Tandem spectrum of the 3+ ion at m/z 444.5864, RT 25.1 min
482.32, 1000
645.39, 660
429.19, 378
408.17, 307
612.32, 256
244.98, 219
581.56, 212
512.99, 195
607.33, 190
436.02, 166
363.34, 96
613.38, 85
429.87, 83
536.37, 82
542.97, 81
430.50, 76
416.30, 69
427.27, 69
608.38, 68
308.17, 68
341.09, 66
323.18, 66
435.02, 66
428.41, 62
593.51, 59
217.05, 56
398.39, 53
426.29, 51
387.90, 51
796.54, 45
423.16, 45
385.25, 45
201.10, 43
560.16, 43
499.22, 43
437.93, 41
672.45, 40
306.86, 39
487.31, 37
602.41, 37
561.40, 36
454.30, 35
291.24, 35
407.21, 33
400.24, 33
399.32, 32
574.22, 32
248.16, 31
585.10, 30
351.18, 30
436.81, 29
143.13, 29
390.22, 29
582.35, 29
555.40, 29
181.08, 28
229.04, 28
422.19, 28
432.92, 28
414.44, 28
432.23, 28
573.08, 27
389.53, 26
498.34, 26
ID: [Carbamidomethyl]-IHVEALGGHLTK
ID confidence: moderate, 75%
Other contenders: IH[Carbamidomethyl]VEALGGHLTK (very low, 15%); something else (very low, 10%)
The fragments leave the site open.
Peak assignments for the first candidate: a1 (143.13), y2 (248.16), b2 (308.17), y7++ (363.34), b3 (407.21), y4 (498.34), y10++ (512.99), b4 (536.37), b10++ (542.97), y5 (555.40), y11++ (581.56), b5 (607.33), b5 isotope (608.38), y6 (612.32), y6 isotope (613.38), y8 (796.54)

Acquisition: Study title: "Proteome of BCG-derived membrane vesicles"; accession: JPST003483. The biological material was derived from Mycobacterium tuberculosis variant bovis BCG. Sample conditions: strain: BCG; material: membrane vesicles; extract: SDS-PAGE in-gel tryptic digest. Digest: trypsin. Spectrometer: LTQ Orbitrap Velos Pro. Fragment tolerance: 0.5 m/z.